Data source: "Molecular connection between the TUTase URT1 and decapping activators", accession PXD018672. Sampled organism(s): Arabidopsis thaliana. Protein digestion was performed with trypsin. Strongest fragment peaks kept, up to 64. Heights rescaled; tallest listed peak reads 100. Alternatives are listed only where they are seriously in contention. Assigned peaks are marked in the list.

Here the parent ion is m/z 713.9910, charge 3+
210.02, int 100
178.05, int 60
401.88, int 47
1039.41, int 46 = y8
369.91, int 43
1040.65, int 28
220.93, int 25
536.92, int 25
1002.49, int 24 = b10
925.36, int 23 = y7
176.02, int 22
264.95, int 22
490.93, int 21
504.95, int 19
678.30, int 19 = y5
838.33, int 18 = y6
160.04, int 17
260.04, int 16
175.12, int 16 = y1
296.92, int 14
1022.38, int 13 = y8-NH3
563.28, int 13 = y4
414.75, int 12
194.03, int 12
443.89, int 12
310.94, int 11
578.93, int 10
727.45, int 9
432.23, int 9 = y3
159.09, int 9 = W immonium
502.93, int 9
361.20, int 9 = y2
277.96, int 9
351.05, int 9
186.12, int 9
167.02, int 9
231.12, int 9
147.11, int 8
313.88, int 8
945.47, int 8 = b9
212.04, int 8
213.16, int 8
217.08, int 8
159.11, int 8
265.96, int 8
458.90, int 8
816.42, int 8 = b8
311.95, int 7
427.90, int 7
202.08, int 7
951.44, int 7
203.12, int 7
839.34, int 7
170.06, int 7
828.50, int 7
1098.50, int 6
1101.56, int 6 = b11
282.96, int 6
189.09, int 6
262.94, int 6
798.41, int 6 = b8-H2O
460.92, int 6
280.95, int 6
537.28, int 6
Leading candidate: FGKPVTGEEGVNSC[Carbamidomethyl]DMAWR
Estimated probability: 99%
Mods: carbamidomethylation on C14
Formula: C91H138N26O30S2
Precursor error: -0.1 ppm
Explained intensity: 23%
Bonds covered: 11 of 18
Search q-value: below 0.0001
Measured neutral mass: 2138.951 Da
Order not fixed by the main ion series: F1-E8